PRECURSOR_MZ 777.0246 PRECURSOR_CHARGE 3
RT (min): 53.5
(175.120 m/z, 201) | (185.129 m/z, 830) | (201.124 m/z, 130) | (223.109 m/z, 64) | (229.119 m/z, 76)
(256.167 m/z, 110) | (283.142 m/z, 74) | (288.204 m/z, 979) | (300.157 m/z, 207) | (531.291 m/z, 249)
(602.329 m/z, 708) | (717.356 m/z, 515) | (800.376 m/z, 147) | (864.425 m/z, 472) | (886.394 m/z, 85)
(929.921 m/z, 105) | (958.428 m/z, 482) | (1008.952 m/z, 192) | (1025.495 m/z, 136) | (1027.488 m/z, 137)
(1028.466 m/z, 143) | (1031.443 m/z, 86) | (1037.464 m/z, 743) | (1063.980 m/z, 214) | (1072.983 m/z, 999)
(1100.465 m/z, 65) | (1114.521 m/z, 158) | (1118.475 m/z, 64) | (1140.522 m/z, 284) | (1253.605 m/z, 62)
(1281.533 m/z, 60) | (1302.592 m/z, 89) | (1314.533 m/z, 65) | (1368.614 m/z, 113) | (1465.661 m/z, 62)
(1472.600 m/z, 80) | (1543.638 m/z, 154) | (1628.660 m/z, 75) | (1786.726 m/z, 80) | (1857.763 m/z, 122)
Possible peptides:
  ALAGTGSGDREAESYFDAGADLR (confidence 99%)
Chemical formula: C97H149N29O38
Calculated mass: 2328.0618 Da
Bond coverage: 15 of 22
Observed mass: 2328.052 Da
Order taken from the database: A1-L2, G8-D9, R10-E13, G19-D21
Fragment ions: y1+ = 175.120 | b2+ = 185.129 | internal-DL-CO = 201.124 | internal-DL = 229.119 | b3+ = 256.167 | y2+ = 288.204 | internal-ADL = 300.157 | y5+ = 531.291 | y6+ = 602.329 | y7+ = 717.356 | y14++ = 800.376 | y8+ = 864.425 | y16++ = 886.394 | y17++ = 929.921 | y18++ = 958.428 | y19++ = 1008.952 | y9+ = 1027.488 | y20-H2O++ = 1028.466 | y20++ = 1037.464 | y21-H2O++ = 1063.980 | y21++ = 1072.983 | y10+ = 1114.521 | b14+ = 1302.592 | b15+ = 1465.661

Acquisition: The proteins underwent trypsin digestion. MS2 spectra: HCD, acquired on Orbitrap Fusion.